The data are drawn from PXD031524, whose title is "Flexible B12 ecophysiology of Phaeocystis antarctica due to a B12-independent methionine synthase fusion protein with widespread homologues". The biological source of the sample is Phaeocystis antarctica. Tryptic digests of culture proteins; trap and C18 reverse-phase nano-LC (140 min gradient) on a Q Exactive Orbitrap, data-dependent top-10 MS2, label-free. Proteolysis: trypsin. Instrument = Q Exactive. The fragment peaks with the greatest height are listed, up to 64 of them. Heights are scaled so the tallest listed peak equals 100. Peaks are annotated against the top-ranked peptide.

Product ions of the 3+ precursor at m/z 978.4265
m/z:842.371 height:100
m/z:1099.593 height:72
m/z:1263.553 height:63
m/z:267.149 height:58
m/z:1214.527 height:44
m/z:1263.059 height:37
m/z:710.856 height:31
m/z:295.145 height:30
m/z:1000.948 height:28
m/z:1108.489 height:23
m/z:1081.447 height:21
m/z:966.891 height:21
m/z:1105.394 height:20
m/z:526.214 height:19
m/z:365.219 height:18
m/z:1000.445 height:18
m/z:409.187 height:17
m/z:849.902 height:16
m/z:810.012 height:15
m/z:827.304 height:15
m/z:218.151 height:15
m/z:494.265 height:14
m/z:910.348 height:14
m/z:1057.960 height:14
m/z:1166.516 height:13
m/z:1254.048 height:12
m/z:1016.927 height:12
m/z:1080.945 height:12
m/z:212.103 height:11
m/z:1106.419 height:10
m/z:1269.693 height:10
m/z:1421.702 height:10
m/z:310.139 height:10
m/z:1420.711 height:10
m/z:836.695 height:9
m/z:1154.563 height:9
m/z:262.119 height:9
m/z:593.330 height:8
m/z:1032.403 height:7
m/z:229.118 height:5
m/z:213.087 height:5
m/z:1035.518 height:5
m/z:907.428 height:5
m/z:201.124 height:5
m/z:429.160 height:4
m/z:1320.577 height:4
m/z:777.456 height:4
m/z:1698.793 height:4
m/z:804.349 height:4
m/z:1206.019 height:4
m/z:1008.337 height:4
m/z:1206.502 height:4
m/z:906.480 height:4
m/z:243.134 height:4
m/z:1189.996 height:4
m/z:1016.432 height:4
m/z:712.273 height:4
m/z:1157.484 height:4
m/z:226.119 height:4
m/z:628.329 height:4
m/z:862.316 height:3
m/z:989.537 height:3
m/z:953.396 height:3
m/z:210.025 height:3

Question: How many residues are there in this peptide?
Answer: 26 residues in total.

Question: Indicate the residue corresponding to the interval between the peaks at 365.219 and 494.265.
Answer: The match is glutamate (E): gap 129.046, residue mass 129.043.

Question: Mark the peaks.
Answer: 218.151 = y2, 365.219 = y3, 494.265 = y4, 593.330 = y5, 777.456 = y7, 906.480 = y8, 1420.711 = y13, 710.856 = y13^2, 1698.793 = y15, 849.902 = y15^2, 907.428 = y16^2, 1000.445 = y18^2, 1057.960 = y19^2, 1108.489 = y20^2, 1214.527 = y22^2, 1263.059 = y23^2, 842.371 = y23^3, 295.145 = b2, 409.187 = b3, 201.124 = y2-NH3, 1157.484 = y21-NH3^2, 1206.019 = y22-NH3^2, 1254.048 = y23-H2O^2, 267.149 = a2, 212.103 = NP internal, 213.087 = PD internal, 229.118 = VE internal, 262.119 = FN internal, 310.139 = PPD internal, 429.160 = PDTD internal, 526.214 = PPDTD internal, 1000.948 = y18^2 M+1, 1263.553 = y23^2 M+1, 1421.702 = y13 M+1

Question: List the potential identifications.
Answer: FFNPPDTDGEDYDGGRDEEALVEFAK, high, 90%